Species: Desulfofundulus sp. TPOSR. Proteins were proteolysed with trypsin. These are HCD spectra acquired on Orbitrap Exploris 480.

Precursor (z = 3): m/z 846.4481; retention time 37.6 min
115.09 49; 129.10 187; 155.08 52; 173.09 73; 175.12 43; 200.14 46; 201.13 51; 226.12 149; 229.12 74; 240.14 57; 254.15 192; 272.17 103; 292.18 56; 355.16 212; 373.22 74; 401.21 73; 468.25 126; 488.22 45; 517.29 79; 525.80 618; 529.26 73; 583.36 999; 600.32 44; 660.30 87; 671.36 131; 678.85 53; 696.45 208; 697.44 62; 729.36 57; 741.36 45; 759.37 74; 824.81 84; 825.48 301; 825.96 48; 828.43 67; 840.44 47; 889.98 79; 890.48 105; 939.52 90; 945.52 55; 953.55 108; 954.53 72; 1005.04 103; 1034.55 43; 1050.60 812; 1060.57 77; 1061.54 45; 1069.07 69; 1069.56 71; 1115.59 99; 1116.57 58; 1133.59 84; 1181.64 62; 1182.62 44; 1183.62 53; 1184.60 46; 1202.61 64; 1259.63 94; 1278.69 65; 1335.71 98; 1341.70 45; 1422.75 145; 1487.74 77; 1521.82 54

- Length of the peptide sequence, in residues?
  23 residues.

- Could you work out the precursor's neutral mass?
  First m/z − 1.00728, then × 3: 2536.322 Da.

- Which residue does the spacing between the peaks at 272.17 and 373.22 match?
  Delta = 101.05; match: threonine (T) (residue mass 101.05).

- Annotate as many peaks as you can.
  y1	175.12
y2	272.17
y3	373.22
y5	583.36
y5²⁺	292.18
y6	696.45
y7	825.48
y8	953.55
y9	1050.60
y9²⁺	525.80
y10	1181.64
y11	1278.69
y12	1335.71
y13	1422.75
y14	1521.82
y16²⁺	889.98
y17²⁺	939.52
y18²⁺	1005.04
y19²⁺	1069.07
b2	173.09
b4	401.21
b5	529.26
b6	660.30
b7	759.37
b10	1115.59
b11	1202.61
b12	1259.63
b13²⁺	678.85
b14	1487.74
b21²⁺	1133.59
y9-NH3²⁺	517.29
y19-NH3²⁺	1060.57
b2-H2O	155.08
b3-H2O	254.15
b7-H2O	741.36
b11-H2O	1184.60
p-H2O³⁺	840.44
internal-TV	201.13
internal-PQ	226.12
internal-VE	229.12
internal-PQE	355.16
internal-PQEI	468.25
internal-VEQM	488.22
y16²⁺ iso1	890.48

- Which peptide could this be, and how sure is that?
  ATVEQMVEKVSGPMPQEIPLTPR
Certainty: firm

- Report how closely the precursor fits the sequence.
  The error is +7.7 ppm, given a calculated m/z of 846.4416.